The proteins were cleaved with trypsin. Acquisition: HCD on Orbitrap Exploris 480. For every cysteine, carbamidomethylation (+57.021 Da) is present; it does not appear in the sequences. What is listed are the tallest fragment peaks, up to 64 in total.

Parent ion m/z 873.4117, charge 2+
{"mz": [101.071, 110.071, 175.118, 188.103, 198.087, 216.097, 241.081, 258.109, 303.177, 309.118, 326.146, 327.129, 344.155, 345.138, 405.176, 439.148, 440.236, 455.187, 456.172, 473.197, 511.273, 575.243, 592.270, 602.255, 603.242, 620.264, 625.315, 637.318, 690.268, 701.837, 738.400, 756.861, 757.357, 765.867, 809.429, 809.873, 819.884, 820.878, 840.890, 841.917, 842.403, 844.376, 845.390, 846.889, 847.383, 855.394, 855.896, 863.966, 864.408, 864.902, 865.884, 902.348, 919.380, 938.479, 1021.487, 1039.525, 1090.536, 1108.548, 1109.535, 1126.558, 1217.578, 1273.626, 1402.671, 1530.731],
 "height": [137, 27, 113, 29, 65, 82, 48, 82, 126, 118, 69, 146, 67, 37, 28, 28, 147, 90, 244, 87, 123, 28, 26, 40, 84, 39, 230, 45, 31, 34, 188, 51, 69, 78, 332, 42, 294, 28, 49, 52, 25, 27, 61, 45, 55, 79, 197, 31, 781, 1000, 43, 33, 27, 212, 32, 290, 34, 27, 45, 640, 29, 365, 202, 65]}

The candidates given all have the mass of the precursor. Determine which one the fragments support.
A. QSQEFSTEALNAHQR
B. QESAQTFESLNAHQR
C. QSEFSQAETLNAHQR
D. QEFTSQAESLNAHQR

Choice A, QSQEFSTEALNAHQR. Counting the matched b and y ions gives 20 for A, 8 for B, 11 for C and 8 for D.

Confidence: 99%
Fragment matches: {"precursor-NH3²⁺": 864.90, "precursor-H2O²⁺": 864.41, "y_10": 1126.56, "y_11": 1273.63, "y_7": 809.43, "y_9": 1039.53, "b_4-NH3": 456.17, "y_5": 625.32, "y_8": 938.48, "y_12": 1402.67, "y_6": 738.40, "y_3": 440.24, "b_3-NH3": 327.13, "a_1": 101.07, "y_2": 303.18, "y_4": 511.27, "y_1": 175.12, "b_4-H2O": 455.19, "b_4": 473.20, "b_5-NH3": 603.24, "b_2": 216.10, "internal QE": 258.11, "y_13²⁺": 765.87, "b_3-H2O": 326.15, "y_13-NH3²⁺": 757.36, "b_3": 344.16, "y_13": 1530.73, "b_2-H2O": 198.09, "y_13-H2O²⁺": 756.86, "y_10-NH3": 1109.54, "y_11²⁺": 637.32, "b_5-H2O": 602.26, "b_5": 620.26, "internal SQE": 345.14, "y_12²⁺": 701.84, "b_6-NH3": 690.27, "a_2": 188.10, "internal QEF": 405.18, "H immonium": 110.07, "y_10-H2O": 1108.55, "b_8-H2O": 919.38, "a_5": 592.27}